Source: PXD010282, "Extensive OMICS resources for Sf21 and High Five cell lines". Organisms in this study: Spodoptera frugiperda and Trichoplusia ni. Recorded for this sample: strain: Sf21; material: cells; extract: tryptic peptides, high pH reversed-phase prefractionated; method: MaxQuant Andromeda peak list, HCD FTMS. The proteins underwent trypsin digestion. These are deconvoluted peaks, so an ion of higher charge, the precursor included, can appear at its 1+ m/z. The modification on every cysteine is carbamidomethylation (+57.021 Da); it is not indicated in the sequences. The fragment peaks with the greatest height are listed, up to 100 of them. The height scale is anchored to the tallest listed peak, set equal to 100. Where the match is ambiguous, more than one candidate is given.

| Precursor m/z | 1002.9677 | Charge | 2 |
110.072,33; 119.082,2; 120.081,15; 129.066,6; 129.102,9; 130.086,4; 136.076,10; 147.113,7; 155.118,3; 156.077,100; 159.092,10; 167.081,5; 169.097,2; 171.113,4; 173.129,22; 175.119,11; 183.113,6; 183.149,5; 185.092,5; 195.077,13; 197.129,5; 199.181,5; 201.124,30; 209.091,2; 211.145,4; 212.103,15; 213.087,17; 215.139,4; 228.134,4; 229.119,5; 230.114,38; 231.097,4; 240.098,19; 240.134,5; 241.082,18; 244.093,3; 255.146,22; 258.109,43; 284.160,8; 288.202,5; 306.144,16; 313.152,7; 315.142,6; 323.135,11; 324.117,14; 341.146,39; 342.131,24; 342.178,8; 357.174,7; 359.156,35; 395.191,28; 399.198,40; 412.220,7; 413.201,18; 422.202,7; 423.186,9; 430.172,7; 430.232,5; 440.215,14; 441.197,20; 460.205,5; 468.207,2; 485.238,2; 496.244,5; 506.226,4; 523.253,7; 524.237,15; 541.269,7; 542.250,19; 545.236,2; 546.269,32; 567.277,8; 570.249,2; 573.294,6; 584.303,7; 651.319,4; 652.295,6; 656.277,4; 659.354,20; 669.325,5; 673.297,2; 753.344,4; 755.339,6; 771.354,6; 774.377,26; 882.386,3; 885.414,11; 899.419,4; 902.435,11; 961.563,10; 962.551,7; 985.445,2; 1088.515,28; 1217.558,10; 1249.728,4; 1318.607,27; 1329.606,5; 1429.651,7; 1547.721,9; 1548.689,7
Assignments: 110.07 imm. H, 120.08 imm. F, 156.08 y1, 159.09 imm. W, 173.13 int(TV-CO), 183.11 int(TV-H2O), 201.12 int(TV), 213.09 int(ET-H2O), 229.12 int(DL), 230.11 a2, 231.10 int(ET), 240.10 b2-H2O, 241.08 b2-NH3, 244.09 int(QD), 255.15 y2, 258.11 b2, 341.15 b3-H2O, 342.13 b3-NH3, 342.18 y3, 357.17 int(QDL), 359.16 b3, 399.20 y4, 430.17 int(WQD), 430.23 int(TVTQ), 440.22 b4-H2O, 441.20 b4-NH3, 460.21 int(TQTE), 542.25 b5-NH3, 545.24 int(QTEW), 546.27 y5, 659.35 y6, 669.33 b6-H2O, 771.35 b7-NH3, 774.38 y7, 885.41 y8-NH3, 899.42 b8-H2O, 902.44 y8, 1088.52 y9, 1217.56 y10, 1318.61 y11, 1429.65 y12-NH3, 1547.72 y13
Hits:
1. QETVTQTEWQDLFGSVH - 99%
Mods: none | Monoisotopic mass: 2003.9225 Da | Precursor mass error: -0.8 ppm | Precursor neutral mass: 2003.921 Da | Residues whose order the peaks leave open: Q1-E2, T5-Q6